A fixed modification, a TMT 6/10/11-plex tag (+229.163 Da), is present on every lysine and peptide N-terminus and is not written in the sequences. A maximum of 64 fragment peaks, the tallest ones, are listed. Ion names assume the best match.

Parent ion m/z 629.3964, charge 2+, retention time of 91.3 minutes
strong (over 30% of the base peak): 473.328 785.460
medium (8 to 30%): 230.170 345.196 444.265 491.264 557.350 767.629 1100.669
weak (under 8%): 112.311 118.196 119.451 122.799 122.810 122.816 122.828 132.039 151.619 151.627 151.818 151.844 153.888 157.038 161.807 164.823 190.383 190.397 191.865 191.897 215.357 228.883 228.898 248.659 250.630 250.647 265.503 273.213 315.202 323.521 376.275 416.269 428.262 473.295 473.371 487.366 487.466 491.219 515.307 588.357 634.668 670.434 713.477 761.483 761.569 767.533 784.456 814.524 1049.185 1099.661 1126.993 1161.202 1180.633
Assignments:
y1: 376.275
y2: 473.328
y3: 588.357
y5: 814.524
b1: 345.196
b2: 444.265
b3: 557.350
b4: 670.434
b5: 785.460
a2: 416.269
whole tag: 230.170
Shortlist:
1) DVILDPK - 65%
2) DVIIDPK - 35%
The I/L forms fit the peaks equally well.

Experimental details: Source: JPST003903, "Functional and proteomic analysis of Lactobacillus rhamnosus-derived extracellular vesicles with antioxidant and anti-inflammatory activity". The sample was sourced from Lacticaseibacillus rhamnosus. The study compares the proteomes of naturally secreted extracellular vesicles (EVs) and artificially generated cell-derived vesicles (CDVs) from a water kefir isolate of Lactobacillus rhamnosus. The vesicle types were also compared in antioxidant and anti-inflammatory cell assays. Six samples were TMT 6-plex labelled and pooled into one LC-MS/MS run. Recorded for this sample: strain: BS-Pro-8 (KCTC 15876BP); material: bacterial vesicles (extracellular vesicles and cell-derived vesicles, pooled); method: TMT 6-plex, nano-LC C18, Orbitrap Exploris 480; tmt channels: extracellular vesicles and cell-derived vesicles. Protein digestion was performed with trypsin. Ion dissociation was performed by HCD.